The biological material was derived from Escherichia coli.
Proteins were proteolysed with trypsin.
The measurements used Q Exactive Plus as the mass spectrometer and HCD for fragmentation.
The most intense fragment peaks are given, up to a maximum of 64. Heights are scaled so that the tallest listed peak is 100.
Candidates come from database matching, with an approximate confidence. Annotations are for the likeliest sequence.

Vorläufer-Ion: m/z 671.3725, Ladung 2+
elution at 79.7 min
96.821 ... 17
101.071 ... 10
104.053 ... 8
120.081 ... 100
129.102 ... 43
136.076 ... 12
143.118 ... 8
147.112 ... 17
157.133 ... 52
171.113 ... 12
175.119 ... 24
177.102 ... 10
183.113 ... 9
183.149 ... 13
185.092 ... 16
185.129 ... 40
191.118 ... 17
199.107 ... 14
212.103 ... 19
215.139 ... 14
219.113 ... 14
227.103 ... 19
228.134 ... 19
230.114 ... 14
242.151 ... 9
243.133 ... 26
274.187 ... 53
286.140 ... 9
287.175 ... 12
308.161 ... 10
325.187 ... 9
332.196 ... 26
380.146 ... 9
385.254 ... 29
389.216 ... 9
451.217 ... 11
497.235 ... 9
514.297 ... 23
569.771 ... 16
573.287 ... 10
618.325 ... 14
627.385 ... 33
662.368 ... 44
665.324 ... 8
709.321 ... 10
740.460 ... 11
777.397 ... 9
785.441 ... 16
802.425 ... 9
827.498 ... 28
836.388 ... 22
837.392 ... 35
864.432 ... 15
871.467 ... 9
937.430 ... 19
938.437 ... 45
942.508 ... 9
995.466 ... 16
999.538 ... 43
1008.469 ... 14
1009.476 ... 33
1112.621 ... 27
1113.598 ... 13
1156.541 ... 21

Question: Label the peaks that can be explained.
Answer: 175.12 (y1 +R), 385.25 (y3 +PL), 514.30 (y4 +E), 627.39 (y5 +I), 740.46 (y6 +I), 827.50 (y7 +S), 942.51 (y8 +D), 999.54 (y9 +G), 1112.62 (y10 +I), 230.11 (b2 +QT), 212.10 (b2-H2O), 325.19 (b3-H2O), 497.24 (b5-H2O), 101.07 (a1), 662.37 (precursor-H2O^2), 286.14 (internal IGD)

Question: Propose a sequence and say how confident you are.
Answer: QTIGDSIIEPLR
Est. probability: 0.99